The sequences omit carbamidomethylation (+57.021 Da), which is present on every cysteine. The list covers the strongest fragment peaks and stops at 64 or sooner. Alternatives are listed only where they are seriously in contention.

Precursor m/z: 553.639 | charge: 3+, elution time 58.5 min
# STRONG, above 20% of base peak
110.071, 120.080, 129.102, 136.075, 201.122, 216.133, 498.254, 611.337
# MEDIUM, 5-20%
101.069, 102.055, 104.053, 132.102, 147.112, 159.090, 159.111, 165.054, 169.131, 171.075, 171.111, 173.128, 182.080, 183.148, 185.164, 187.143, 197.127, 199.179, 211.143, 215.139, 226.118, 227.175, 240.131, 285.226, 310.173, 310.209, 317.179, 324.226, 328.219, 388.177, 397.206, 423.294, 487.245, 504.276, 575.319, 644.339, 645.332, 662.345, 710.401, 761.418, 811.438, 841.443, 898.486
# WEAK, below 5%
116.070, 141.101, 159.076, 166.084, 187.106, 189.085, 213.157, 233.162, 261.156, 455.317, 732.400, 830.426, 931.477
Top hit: DKFLASVSTVLTSKY (prob. 50%); else DKFIASVSTVLTSKY (prob. 50%)
Peak assignments for the leading candidate: 120.080 imm(F); 611.337 y5; 136.075 imm(Y); 498.254 y4; 216.133 a2; 201.122 internal TV; 662.345 b6; 197.127 internal LT-H2O; 397.206 y3; 182.080 y1; 173.128 internal TV-CO; 644.339 b6-H2O; 310.173 y2; 761.418 b7; 898.486 y8; 226.118 b2-H2O; 710.401 y6; 575.319 b5; 187.143 internal LT-CO; 215.139 internal LT; 185.164 internal VL-CO; 171.075 internal ST-H2O; 317.179 internal TSK; 645.332 b6-NH3; 159.111 internal SV-CO; 504.276 b4; 213.157 internal VL; 187.106 internal SV; 233.162 internal FL-CO; 931.477 b9-H2O; 159.076 internal AS; 830.426 b8-H2O; 261.156 internal FL; 189.085 internal ST

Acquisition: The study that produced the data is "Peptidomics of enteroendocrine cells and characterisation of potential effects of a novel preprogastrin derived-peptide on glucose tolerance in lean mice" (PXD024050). Sample origin: Mus musculus. Enzyme field: none; sample not digested. What were the spectra measured on? Q Exactive.